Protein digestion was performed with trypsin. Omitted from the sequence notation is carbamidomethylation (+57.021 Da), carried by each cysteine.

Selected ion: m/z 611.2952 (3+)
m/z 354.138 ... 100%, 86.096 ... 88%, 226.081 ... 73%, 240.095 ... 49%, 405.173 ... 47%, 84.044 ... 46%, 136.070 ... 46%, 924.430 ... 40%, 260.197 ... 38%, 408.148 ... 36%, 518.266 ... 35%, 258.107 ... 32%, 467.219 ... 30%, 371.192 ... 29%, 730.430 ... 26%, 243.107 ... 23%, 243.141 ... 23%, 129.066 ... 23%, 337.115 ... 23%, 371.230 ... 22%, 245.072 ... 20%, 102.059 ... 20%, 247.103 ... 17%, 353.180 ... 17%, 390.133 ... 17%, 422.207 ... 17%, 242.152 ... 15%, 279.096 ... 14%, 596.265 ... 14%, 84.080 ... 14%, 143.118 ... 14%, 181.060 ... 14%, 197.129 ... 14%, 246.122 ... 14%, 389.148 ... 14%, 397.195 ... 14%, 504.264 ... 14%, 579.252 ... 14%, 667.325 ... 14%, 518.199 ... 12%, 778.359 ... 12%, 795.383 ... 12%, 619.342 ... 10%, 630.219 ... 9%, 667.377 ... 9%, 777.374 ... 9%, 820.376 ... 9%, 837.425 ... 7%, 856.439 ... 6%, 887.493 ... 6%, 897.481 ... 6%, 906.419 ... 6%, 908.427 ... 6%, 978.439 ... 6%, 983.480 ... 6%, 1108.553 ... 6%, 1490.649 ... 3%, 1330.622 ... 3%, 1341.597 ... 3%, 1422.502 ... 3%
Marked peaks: 260.197 [y2], 504.264 [y4], 667.325 [y5], 795.383 [y6], 924.430 [y7], 1108.553 [y9], 226.081 [b2], 354.138 [b3], 467.219 [b4], 596.265 [b5], 837.425 [b7], 908.427 [b8], 371.230 [y3-H2O], 777.374 [y6-H2O], 778.359 [y6-NH3], 906.419 [y7-H2O], 978.439 [y8-NH3], 337.115 [b3-NH3], 579.252 [b5-NH3], 820.376 [b7-NH3], 84.044 [a1], 240.095 [internal-EQ-H2O], 242.152 [internal-QL], 243.107 [internal-NQ], 245.072 [internal-DE], 258.107 [internal-EQ], 279.096 [internal-YD], 353.180 [internal-QLE-H2O], 371.192 [internal-QLE], 84.080 [K-NH3 immonium], 86.096 [L/I immonium]
Candidate: [-17.0265]-QNQLEQLAEQYDELK [secure, 99%]
Modifications: cyclisation to pyroglutamate on the N-terminus | Monoisotopic mass: 1830.8636 Da | Precursor error: +0.1 ppm | Intensity explained: 63% | Backbone bonds with an ion: 11 of 14 | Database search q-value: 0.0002 | Stretches of unproven order: Q1-N2, D12-E13, L14-K15